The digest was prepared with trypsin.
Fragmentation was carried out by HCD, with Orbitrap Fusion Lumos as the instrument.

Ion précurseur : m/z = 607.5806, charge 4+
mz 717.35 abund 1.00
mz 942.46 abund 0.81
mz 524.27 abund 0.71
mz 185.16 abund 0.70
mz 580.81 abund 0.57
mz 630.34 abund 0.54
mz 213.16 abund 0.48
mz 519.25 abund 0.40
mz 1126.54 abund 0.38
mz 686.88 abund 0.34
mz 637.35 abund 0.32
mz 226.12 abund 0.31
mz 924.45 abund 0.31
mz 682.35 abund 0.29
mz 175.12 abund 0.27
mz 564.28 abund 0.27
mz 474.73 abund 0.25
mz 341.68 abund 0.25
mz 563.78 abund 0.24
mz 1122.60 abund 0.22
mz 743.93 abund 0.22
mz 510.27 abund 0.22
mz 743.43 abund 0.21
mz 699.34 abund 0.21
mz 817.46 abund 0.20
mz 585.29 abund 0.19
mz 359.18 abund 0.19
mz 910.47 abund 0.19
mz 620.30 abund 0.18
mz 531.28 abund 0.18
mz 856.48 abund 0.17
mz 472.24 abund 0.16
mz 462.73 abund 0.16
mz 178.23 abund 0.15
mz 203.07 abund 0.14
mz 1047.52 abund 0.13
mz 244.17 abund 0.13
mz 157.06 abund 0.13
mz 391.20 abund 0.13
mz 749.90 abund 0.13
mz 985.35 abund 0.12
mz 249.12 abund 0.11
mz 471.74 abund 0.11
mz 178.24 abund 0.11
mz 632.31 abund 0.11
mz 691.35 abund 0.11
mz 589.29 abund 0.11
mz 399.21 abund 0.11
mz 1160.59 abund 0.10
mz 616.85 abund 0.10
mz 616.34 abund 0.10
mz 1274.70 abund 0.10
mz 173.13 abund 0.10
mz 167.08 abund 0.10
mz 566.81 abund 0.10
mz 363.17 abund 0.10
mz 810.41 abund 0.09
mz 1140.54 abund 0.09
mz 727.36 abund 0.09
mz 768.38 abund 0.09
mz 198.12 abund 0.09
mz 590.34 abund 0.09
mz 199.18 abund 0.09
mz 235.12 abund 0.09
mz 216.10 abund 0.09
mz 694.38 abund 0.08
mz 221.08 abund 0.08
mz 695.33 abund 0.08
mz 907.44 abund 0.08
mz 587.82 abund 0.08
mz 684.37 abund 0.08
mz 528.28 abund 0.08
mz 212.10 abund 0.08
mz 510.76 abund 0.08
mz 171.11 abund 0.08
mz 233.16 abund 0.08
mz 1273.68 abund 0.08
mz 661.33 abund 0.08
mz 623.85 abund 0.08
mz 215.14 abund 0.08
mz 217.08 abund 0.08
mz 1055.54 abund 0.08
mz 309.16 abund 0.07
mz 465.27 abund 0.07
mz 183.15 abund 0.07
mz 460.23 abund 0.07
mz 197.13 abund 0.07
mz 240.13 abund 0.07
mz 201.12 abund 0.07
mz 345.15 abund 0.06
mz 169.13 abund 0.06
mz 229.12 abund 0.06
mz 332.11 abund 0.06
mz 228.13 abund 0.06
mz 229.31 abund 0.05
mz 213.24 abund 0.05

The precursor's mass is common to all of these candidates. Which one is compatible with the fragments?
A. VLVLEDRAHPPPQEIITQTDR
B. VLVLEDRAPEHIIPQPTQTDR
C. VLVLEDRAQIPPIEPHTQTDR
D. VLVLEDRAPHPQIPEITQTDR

B
For the b and y ions, the match counts are 5 for A, 14 for B, 5 for C and 5 for D.

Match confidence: 99%
Fragment matches: y1 +R 175.12; y3 +TD 391.20; y4 +Q 519.25; y5 +T 620.30; y6 +P 717.35; y6++ 359.18; y8 +PQ 942.46; y8++ 471.74; y9 +I 1055.54; y9++ 528.28; b2 +VL 213.16; b11++ 630.34; b12++ +I 686.88; b13++ +I 743.43; y6-H2O 699.34; y8-H2O 924.45; y8-H2O++ 462.73; a2 185.16; b13++ iso1 743.93